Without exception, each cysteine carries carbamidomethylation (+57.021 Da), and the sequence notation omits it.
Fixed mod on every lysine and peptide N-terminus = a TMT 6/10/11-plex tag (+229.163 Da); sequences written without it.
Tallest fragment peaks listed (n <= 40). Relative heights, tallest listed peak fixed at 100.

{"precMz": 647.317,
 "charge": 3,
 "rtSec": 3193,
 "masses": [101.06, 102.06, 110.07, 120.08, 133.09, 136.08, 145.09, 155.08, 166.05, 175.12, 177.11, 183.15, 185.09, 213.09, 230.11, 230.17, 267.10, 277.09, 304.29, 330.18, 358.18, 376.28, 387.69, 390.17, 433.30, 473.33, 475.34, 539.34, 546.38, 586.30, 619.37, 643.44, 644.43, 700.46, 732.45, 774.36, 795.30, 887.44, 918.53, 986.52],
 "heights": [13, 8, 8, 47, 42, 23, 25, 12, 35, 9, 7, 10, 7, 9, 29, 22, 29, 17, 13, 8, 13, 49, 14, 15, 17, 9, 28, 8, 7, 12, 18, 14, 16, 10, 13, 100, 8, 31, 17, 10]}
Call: NNSNDIVNAIM[+15.9949]ELTM[+15.9949] [90%]
Mods: oxidation on M11 and oxidation on M15
Elemental formula: C76[13C]4H135N20[15N]O30S2
Calculated monoisotopic mass: 1938.9230 Da
Share of listed intensity explained: 32%
Bonds covered: 5 of 14
Neutral mass: 1938.929 Da
Residues the ladder does not order: N1-D5, N8-L13
Fragment annotation: y1 at 166.05, y2 at 267.10, b5 at 774.36, b6 at 887.44, b7 at 986.52, internal IM[+15.9949]E at 390.17, E immonium at 102.06, whole tag at 230.17

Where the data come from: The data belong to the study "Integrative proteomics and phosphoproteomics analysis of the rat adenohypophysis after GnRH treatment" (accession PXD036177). Sample origin: Rattus norvegicus. The sample: material: adenohypophysis; multiplexed conditions: negative control and GnRH (gonadorelin) treated. The digest was prepared with trypsin. MS/MS on Q Exactive HF, fragmentation by HCD.